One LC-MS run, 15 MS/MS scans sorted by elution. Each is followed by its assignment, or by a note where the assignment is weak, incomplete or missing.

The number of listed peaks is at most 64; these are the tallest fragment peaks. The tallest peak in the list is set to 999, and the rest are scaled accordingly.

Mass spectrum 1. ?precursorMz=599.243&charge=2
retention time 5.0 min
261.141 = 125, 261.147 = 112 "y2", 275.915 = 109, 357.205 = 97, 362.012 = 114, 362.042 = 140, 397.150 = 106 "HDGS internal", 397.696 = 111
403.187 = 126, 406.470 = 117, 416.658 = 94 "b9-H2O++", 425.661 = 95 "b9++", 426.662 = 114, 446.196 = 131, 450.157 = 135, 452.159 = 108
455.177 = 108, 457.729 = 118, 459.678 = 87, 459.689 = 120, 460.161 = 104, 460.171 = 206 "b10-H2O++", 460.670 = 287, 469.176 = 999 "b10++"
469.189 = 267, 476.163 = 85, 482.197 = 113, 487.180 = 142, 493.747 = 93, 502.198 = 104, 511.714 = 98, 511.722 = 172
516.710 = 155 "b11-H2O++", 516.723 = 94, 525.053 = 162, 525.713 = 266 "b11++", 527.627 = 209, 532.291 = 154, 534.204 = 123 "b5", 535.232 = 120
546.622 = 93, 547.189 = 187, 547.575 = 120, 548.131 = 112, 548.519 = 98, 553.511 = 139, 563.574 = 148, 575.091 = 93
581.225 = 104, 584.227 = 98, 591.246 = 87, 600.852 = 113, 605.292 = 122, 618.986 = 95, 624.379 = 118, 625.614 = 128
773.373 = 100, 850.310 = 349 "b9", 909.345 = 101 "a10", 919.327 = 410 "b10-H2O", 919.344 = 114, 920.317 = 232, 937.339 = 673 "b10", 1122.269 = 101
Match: SGHHDGSGDSLE, probability 90%

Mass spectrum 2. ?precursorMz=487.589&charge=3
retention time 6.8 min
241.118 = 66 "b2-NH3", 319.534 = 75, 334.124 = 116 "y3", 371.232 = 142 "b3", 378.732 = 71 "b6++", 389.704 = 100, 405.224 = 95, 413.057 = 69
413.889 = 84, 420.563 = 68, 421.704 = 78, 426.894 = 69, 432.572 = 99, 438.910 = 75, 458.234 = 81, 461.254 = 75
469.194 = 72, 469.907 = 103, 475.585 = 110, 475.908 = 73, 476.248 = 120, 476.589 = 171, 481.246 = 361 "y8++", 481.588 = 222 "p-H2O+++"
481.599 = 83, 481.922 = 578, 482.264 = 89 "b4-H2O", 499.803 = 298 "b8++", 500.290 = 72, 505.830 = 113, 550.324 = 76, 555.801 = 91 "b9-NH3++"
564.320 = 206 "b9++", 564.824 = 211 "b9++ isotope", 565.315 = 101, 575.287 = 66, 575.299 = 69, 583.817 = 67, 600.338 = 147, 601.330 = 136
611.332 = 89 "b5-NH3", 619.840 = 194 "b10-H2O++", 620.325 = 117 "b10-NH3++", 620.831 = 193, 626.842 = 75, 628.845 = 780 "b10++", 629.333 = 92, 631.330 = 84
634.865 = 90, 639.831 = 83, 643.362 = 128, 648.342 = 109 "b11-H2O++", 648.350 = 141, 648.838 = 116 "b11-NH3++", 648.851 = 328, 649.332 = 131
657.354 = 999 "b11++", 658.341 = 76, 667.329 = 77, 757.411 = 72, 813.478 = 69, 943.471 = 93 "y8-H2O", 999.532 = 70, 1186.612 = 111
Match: KEIEKKLEEEGE, probability 99%

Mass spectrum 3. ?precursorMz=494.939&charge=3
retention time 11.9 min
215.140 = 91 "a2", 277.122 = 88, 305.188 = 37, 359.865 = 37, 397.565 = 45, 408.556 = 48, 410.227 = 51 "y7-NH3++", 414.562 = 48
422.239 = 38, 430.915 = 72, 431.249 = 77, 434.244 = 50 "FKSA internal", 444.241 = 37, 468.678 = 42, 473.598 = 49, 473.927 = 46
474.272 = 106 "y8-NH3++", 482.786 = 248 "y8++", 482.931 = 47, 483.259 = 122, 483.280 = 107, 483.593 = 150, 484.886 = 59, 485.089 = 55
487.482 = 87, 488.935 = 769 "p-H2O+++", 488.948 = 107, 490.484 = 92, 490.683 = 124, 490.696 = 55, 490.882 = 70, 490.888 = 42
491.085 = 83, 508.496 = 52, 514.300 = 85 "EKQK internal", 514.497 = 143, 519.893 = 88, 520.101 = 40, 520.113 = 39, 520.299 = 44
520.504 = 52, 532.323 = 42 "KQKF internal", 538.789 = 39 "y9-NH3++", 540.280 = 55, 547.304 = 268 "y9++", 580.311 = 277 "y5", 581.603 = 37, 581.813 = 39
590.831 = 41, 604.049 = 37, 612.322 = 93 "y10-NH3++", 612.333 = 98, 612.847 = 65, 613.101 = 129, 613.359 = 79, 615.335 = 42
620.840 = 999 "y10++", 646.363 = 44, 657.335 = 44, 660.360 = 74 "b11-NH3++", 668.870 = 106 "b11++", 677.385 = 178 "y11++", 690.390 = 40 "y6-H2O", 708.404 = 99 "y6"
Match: ELFEKQKFKSAQ, probability 99%

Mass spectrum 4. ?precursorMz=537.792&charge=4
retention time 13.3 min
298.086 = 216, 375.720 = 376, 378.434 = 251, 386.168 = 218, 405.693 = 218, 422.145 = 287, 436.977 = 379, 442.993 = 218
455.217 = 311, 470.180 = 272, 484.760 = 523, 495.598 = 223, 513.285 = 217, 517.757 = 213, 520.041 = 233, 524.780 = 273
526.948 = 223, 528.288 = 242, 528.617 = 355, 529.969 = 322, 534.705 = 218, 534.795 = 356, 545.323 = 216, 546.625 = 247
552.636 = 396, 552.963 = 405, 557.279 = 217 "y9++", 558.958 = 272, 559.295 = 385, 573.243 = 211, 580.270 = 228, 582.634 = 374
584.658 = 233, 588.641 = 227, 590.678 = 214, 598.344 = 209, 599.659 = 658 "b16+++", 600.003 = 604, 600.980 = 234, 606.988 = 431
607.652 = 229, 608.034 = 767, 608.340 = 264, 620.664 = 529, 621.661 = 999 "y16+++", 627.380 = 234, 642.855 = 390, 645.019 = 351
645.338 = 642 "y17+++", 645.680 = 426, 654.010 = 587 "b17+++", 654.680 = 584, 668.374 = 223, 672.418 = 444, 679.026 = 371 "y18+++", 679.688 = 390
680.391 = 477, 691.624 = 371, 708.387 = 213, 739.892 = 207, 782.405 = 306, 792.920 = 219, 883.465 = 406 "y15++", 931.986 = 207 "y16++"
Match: LTAPKKSATHFTGRYHYLG, probability 90%

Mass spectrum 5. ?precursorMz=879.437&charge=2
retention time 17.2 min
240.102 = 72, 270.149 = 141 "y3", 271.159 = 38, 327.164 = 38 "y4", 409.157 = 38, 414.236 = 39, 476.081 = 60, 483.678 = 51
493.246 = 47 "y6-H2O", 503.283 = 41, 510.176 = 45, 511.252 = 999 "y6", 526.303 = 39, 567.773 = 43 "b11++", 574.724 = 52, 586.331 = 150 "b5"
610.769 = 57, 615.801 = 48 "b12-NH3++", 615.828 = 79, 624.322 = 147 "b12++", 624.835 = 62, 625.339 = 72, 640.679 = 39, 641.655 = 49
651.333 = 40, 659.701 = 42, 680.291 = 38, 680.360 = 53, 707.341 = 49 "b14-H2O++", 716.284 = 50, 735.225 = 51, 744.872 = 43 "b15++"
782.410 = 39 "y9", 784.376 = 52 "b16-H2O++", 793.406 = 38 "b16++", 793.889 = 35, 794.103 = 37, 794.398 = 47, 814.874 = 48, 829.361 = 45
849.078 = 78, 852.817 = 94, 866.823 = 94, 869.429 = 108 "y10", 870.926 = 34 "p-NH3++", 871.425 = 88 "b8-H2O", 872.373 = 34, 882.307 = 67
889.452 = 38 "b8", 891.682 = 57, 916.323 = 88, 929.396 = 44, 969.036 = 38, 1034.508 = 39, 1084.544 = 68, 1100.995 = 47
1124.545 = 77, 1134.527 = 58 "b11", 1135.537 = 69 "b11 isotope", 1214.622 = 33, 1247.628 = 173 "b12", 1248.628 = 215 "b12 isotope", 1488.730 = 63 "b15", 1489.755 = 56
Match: RTLSQSSESGTLPSGPPG, probability 90%

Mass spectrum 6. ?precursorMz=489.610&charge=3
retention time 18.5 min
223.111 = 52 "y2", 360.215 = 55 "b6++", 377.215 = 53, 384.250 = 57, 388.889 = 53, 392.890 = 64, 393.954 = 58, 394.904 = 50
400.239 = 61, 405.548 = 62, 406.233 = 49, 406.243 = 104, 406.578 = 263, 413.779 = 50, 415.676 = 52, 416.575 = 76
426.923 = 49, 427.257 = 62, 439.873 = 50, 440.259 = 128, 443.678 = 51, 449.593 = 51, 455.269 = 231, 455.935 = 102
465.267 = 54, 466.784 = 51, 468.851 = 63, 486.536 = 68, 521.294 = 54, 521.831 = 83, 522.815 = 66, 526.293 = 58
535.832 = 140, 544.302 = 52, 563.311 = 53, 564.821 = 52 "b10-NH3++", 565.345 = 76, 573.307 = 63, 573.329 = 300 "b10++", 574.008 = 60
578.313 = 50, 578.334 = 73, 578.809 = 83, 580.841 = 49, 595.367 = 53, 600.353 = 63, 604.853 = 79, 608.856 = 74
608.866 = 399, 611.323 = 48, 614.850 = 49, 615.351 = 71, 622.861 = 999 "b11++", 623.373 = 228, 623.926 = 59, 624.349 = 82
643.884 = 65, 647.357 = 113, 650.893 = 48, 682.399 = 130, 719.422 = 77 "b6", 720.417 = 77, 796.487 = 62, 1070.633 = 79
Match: SSFKLRPKSNVFG, probability 90%

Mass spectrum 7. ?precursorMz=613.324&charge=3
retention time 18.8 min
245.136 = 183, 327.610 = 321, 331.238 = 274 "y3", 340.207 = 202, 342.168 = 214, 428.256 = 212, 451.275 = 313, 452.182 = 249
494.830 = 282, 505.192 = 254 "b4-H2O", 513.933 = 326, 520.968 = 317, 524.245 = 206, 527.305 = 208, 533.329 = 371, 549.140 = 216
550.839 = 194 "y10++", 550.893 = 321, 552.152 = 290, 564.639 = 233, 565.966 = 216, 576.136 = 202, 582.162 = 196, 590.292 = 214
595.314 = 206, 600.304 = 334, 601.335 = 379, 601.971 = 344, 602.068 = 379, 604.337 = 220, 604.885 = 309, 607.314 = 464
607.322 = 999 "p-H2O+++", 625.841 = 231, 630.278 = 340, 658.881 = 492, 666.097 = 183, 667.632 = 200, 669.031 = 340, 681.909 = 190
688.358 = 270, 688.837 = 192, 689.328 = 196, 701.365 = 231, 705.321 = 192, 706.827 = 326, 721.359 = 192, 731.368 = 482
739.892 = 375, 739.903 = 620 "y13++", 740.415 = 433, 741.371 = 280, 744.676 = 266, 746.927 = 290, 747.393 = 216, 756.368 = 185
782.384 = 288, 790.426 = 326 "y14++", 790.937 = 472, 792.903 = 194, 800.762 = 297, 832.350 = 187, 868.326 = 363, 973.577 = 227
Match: EETYTNKDVDKALLKA, probability 90%

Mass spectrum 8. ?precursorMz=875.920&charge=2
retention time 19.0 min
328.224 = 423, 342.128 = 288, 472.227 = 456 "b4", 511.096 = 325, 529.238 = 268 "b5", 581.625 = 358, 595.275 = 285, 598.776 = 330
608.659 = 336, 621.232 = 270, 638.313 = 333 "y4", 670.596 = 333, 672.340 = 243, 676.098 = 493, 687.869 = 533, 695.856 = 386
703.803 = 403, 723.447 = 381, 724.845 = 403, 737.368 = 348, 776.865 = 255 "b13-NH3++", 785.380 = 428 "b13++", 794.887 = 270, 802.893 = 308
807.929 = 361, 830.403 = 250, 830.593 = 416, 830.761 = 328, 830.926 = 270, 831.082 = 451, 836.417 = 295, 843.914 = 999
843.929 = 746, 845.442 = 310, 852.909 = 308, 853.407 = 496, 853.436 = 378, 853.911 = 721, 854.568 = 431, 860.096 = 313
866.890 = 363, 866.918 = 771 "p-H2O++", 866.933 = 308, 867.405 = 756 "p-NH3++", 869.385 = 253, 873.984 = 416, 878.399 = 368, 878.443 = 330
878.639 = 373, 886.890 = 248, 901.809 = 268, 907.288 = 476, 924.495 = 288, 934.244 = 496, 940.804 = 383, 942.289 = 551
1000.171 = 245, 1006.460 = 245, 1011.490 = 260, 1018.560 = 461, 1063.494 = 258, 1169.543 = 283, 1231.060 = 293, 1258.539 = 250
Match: M(ox)PINGPFKPDHYRY, probability 90%

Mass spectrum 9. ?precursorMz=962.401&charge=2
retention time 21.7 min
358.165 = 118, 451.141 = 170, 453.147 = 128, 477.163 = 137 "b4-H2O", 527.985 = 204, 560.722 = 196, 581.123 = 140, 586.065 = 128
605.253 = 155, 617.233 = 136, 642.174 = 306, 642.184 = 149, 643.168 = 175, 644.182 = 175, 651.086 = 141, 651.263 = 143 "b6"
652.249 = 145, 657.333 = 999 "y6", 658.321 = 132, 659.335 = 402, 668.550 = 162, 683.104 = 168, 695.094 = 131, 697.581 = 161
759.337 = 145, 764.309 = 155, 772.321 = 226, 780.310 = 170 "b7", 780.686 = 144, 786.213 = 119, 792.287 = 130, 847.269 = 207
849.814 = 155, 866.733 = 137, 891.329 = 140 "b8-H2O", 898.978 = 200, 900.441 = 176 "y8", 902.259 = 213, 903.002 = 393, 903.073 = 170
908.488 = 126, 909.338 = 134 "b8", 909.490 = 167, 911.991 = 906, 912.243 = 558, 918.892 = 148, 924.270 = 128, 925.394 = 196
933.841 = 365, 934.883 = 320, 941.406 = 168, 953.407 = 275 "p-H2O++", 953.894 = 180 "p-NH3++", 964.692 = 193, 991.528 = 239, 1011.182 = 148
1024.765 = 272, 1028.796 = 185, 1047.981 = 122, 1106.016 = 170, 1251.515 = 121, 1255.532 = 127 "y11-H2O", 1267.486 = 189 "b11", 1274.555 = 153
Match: EYDSGVEEDGWPRQADA, probability 90%

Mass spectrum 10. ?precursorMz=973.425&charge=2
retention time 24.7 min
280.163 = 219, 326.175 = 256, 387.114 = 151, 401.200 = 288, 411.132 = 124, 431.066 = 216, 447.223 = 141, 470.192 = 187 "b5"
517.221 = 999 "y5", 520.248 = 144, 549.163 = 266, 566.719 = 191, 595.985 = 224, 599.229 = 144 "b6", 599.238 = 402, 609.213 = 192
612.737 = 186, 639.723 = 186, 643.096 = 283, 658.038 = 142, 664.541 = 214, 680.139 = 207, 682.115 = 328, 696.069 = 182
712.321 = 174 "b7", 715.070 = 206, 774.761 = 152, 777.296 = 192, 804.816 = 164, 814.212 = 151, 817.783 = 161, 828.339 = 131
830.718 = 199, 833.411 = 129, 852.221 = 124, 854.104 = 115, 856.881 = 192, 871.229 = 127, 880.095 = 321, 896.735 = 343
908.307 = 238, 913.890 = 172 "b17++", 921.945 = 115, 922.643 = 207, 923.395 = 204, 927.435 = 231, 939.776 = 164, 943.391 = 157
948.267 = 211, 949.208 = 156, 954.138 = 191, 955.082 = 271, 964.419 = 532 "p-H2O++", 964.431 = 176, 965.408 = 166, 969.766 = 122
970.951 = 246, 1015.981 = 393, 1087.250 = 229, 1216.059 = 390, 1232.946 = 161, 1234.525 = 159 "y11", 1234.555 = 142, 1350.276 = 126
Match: APDADELPRSDFDPGQDT, probability 90%

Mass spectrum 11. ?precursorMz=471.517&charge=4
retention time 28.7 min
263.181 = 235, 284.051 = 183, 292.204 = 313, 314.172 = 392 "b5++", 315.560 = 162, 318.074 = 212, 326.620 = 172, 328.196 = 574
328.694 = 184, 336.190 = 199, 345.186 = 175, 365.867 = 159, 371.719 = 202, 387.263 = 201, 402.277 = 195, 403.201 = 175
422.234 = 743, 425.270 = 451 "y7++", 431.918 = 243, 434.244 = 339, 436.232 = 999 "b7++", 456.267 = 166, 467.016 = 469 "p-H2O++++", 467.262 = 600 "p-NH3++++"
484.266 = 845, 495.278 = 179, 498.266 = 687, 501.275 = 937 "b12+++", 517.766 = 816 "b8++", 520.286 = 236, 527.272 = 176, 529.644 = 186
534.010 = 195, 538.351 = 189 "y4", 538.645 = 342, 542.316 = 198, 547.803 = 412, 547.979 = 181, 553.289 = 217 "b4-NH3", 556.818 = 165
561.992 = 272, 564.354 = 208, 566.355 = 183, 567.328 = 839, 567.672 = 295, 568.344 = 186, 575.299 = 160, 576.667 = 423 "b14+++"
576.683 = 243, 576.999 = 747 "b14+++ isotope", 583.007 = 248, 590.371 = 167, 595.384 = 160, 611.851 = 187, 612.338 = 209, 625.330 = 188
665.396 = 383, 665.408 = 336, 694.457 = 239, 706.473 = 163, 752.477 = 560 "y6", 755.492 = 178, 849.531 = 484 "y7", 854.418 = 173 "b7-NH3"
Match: RQREGPFYPTLRLLH, probability 99%

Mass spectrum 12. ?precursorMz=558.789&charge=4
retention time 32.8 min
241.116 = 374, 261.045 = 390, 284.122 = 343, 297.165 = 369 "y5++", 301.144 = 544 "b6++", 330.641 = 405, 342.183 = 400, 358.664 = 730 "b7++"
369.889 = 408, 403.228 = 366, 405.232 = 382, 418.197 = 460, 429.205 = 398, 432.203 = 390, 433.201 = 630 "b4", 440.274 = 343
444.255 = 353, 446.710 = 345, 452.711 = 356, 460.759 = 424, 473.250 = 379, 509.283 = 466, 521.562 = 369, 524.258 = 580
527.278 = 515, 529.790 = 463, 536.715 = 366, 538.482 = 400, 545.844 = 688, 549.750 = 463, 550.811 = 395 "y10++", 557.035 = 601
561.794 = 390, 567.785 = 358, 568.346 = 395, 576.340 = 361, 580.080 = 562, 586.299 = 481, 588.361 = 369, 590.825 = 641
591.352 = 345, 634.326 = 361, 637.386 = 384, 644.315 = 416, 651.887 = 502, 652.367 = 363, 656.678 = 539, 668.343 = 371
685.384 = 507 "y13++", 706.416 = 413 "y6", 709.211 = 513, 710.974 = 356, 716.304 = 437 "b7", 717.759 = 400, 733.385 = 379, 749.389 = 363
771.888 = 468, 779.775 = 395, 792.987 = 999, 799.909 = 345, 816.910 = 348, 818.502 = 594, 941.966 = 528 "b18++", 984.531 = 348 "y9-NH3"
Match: ASHHPADFTPAVHASLDKFLA, probability 45%; or ASHHPADFTPAVHASLDKFIA, probability 45%

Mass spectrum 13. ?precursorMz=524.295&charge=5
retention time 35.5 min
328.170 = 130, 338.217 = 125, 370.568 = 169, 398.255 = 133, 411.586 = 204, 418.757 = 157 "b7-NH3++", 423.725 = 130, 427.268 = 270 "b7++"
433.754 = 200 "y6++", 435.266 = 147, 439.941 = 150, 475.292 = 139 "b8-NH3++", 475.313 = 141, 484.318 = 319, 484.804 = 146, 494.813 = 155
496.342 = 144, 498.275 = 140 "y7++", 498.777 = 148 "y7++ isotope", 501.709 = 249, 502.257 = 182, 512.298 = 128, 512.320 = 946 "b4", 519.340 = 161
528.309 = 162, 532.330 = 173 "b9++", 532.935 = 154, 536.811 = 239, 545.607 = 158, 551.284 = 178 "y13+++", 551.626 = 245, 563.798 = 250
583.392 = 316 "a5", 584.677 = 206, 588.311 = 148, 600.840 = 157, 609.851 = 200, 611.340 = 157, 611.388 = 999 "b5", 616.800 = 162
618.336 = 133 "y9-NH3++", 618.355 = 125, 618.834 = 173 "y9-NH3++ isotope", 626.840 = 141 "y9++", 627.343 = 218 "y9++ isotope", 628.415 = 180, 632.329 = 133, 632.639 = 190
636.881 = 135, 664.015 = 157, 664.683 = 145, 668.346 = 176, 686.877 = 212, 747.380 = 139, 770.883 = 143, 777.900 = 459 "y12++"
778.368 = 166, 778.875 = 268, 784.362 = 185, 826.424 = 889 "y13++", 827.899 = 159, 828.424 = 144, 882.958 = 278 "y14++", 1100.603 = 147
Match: (ac)-SRLIVKNLPNGMKEERFRQLF, probability 90%

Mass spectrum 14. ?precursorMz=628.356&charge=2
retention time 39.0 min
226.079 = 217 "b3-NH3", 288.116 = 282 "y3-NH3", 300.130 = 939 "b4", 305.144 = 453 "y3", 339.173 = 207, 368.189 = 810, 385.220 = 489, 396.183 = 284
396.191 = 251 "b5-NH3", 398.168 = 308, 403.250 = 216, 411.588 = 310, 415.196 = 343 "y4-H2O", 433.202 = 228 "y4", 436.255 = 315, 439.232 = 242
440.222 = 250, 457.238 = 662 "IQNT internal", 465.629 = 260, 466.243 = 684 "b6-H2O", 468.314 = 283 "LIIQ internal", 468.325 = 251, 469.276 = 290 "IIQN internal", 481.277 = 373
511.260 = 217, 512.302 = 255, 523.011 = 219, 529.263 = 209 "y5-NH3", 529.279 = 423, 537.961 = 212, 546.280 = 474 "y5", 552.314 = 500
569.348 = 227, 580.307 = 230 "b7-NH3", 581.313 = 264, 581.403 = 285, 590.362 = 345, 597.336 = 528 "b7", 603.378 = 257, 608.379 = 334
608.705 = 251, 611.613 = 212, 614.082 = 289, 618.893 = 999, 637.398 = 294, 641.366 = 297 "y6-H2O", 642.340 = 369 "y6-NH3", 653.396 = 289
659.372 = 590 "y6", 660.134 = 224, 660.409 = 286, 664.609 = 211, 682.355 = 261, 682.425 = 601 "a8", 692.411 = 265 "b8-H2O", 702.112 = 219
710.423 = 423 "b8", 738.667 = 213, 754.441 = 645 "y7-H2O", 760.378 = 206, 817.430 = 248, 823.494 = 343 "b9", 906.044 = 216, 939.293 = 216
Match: GGQGIALIIQNTA, probability 90%

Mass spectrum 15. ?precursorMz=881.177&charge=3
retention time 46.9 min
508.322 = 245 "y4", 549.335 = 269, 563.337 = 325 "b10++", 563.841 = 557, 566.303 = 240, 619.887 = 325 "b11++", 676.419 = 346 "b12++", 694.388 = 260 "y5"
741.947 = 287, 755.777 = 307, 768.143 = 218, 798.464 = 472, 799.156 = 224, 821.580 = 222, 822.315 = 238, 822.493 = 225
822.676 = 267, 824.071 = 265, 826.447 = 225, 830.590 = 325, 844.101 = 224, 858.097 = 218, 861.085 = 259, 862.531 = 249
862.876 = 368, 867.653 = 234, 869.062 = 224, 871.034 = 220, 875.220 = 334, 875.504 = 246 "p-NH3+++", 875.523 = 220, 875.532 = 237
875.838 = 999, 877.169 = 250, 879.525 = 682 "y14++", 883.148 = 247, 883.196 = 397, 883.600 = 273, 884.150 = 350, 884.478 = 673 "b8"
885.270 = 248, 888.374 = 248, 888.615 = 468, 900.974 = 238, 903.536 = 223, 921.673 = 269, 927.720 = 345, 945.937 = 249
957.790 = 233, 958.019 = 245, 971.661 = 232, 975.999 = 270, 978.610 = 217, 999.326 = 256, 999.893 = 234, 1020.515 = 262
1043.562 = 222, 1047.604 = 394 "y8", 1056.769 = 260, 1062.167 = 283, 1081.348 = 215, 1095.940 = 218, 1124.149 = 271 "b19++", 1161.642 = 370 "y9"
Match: GLTERVLDKILIENPKQWLTFK, probability 90%

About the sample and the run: The specimen is from Mus musculus. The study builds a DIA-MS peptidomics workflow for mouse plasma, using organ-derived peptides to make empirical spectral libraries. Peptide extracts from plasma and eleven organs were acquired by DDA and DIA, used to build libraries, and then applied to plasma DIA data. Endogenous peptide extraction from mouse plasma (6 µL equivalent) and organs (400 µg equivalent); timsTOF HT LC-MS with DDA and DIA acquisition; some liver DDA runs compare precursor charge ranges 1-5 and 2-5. Recorded for this sample: material: liver; extract: endogenous peptide extract. Digestion protocol: none (no protease). Instrument | timsTOF HT.